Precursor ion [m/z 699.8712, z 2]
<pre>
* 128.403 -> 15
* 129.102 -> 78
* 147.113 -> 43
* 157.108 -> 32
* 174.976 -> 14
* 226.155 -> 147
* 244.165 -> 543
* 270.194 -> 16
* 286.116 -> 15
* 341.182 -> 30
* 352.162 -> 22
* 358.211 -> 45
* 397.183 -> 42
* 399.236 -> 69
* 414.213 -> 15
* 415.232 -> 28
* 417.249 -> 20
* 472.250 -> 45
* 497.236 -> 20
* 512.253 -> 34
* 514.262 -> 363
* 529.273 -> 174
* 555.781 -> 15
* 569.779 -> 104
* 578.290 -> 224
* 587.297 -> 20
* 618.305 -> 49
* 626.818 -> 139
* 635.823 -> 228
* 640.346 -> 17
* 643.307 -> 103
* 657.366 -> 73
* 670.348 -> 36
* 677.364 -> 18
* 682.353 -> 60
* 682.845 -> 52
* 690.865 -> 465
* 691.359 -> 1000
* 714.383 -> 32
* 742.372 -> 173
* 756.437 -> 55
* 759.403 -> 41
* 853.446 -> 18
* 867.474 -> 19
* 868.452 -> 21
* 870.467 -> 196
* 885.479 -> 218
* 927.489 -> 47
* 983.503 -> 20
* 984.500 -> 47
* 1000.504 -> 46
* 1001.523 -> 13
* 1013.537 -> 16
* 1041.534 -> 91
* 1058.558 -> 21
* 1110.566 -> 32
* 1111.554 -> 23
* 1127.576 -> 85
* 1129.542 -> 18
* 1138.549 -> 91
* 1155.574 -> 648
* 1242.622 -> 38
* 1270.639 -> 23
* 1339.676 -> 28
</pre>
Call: RLEDEVKGGGNPK
Est. probability: 0.99
Mods: none
Explained intensity: 87%
Bonds covered: 12 of 12
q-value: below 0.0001
Protein match: Phosphoenolpyruvate carboxykinase [GTP] (pckG, B2URF0)
Position in protein: 158-170
Species: Akkermansia muciniphila
Precursor neutral mass: 1397.728 Da
What each peak is: y1 at 147.113, y2 at 244.165, y3 at 358.211, y4 at 415.232, y5 at 472.250, y6 at 529.273, y7 at 657.366, y8 at 756.437, y9 at 885.479, y10 at 1000.504, y11 at 1129.542, y12 at 1242.622, b2 at 270.194, b3 at 399.236, b4 at 514.262, b5 at 643.307, b6 at 742.372, b7 at 870.467, b8 at 927.489, b10 at 1041.534, b11 at 1155.574, b11²⁺ at 578.290, b12²⁺ at 626.818, y1-H2O at 129.102, y2-H2O at 226.155, y3-NH3 at 341.182, y7-NH3 at 640.346, y9-H2O at 867.474, y9-NH3 at 868.452, b4-NH3 at 497.236, b7-NH3 at 853.446, b11-NH3 at 1138.549, b11-NH3²⁺ at 569.779, b12-NH3²⁺ at 618.305, a6 at 714.383, a10 at 1013.537, a11 at 1127.576, precursor-H2O²⁺ at 690.865, precursor-NH3²⁺ at 691.359, GGGN internal at 286.116

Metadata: The biological material was derived from Akkermansia muciniphila ATCC BAA-835. Conditions of this sample: strain: MucT (ATCC BAA-835); material: cells; medium: basal medium; treatment: vehicle control; time: 12 h. The digestion used trypsin. Instrument: Orbitrap Exploris 480 (fragmentation by HCD).